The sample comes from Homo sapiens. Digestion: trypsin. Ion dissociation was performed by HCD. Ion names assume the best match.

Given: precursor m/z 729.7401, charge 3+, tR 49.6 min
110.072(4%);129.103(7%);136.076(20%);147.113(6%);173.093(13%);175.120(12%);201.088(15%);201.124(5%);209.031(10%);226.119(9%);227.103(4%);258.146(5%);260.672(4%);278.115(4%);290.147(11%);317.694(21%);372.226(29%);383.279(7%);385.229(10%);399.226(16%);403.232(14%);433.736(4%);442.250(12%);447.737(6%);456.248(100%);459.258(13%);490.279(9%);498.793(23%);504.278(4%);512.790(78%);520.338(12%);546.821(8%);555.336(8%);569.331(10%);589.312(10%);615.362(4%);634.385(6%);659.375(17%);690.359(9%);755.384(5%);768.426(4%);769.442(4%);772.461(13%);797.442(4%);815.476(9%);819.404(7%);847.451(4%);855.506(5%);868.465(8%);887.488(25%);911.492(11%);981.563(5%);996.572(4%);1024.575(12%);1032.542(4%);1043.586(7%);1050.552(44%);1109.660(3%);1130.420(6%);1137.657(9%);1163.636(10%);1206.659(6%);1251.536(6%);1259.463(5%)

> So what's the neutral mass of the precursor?
The calculation (m/z − 1.00728) × 3 returns 2186.198 Da.

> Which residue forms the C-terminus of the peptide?
The residue is lysine (K).

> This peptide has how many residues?
Residues: 18.

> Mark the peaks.
y1 at 147.113 | y3 at 372.226 | y4 at 459.258 | y6 at 659.375 | y7 at 772.461 | y8 at 887.488 | y9 at 1050.552 | y10 at 1163.636 | b3 at 383.279 | b4 at 520.338 | b4 2+ at 260.672 | b5 at 634.385 | b5 2+ at 317.694 | b6 at 797.442 | b6 2+ at 399.226 | b7 at 911.492 | b7 2+ at 456.248 | b8 at 1024.575 | b8 2+ at 512.790 | b9 at 1137.657 | b9 2+ at 569.331 | y1-H2O at 129.103 | y2-NH3 at 258.146 | y9-H2O at 1032.542 | b7-NH3 2+ at 447.737 | b8-NH3 2+ at 504.278 | a8 at 996.572 | a9 at 1109.660 | internal-LS at 201.124 | internal-PQ at 226.119 | internal-NY at 278.115 | imm H at 110.072 | imm Y at 136.076

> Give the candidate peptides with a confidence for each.
RLIHNYNLIYN[+0.9840]LSLSPQK
Certainty: confident